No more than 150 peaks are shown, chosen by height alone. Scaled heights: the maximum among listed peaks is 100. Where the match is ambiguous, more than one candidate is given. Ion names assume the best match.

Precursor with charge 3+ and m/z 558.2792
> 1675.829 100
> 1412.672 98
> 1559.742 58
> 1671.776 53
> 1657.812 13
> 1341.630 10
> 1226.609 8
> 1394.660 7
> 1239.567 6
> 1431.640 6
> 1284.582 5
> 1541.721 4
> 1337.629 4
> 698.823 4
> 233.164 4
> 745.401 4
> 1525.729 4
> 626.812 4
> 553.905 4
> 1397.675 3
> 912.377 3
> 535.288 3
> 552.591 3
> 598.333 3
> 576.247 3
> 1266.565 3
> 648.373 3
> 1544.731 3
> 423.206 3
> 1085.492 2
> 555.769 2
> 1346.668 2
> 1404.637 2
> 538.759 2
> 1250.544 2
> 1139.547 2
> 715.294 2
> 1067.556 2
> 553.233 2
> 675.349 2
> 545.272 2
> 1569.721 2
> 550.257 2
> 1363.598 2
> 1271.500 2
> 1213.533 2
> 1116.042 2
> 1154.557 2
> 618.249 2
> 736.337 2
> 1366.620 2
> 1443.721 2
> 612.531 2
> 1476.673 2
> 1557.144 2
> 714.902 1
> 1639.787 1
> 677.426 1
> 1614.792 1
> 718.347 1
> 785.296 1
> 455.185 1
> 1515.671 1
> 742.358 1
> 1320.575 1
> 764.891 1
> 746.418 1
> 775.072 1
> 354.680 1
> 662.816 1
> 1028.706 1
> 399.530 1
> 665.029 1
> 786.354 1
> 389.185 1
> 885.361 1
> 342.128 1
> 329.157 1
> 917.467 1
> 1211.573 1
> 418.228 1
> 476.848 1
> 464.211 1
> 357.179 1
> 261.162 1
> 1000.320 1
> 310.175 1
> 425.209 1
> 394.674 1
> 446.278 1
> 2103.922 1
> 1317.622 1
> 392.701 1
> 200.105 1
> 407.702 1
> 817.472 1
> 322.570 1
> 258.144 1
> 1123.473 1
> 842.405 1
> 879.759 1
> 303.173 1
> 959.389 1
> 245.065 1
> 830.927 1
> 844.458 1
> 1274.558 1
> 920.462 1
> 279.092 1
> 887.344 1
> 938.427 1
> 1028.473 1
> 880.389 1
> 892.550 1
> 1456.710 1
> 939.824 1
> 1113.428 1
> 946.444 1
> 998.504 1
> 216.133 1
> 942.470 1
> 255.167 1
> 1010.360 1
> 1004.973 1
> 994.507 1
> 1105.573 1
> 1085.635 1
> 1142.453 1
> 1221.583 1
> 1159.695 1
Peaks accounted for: 310.175 is y2+, 535.288 is y4+, 648.373 is y5+, 1226.609 is y10+, 1341.630 is y11+, 1412.672 is y12+, 1559.742 is y13+, 261.162 is b2+, 912.377 is b8+, 1394.660 is y12-H2O+, 1541.721 is y13-H2O+, 233.164 is a2+, 357.179 is internal ADAV, 389.185 is internal PQY
Possible sequences: {"LFADAVQELLPQYK, carrying a calcium ion in place of two protons (+37.947 Da) at an undetermined site": 0.90}
Protein: DNA replication licensing factor MCM7 (MCM7, P33993)
Neutral mass: 1671.816 Da

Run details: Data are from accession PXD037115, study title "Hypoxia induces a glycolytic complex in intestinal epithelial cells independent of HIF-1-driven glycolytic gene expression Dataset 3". The material is from Homo sapiens. Sample conditions: strain: Caco-2; material: cells. Cleavage enzyme: trypsin. Spectrometer: Q Exactive. Processing: isotope clusters collapsed and converted to charge 1; other peaks left as measured.